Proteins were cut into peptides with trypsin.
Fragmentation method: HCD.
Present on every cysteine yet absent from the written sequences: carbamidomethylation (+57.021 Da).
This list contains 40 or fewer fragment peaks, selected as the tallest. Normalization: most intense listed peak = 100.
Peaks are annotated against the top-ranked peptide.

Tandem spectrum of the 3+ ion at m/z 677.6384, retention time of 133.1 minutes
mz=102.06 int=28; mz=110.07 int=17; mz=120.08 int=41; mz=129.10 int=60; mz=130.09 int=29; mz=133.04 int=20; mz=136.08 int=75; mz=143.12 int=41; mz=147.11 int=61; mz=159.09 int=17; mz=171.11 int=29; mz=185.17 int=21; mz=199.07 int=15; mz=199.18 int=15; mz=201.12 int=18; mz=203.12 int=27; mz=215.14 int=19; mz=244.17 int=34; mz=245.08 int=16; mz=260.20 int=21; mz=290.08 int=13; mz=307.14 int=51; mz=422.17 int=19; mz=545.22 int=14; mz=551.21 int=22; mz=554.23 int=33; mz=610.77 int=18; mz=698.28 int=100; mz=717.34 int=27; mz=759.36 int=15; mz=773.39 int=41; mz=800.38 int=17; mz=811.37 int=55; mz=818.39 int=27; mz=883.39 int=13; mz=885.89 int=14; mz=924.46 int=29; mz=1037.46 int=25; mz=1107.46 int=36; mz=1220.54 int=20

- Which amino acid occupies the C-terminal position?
  That is lysine (K).

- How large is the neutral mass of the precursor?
  (m/z − 1.00728) × 3 = 2029.893 Da.

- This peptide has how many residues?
  The peptide has 17 residues.

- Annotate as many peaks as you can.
  y1 at 147.11, y2 at 307.14, y3 at 422.17, y4 at 551.21, y5 at 698.28, y6 at 811.37, y7 at 924.46, b2 at 171.11, b7 at 717.34, b8 at 818.39, b10 at 1107.46, b10^2 at 554.23, b11 at 1220.54, b11^2 at 610.77, y1-H2O at 129.10, y1-NH3 at 130.09, b8-H2O at 800.38, b10-H2O^2 at 545.22, a2 at 143.12, int ED at 245.08, int CE at 290.08, imm. E at 102.06, imm. F at 120.08, imm. C(cam) at 133.04

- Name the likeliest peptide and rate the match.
  LGMRGSN(deam)TCELIFEDCK [0.99]

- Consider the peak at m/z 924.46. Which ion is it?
  The signal at m/z 924.46 corresponds to y7, namely the last 7 residues (LIFEDCK), charge 1+.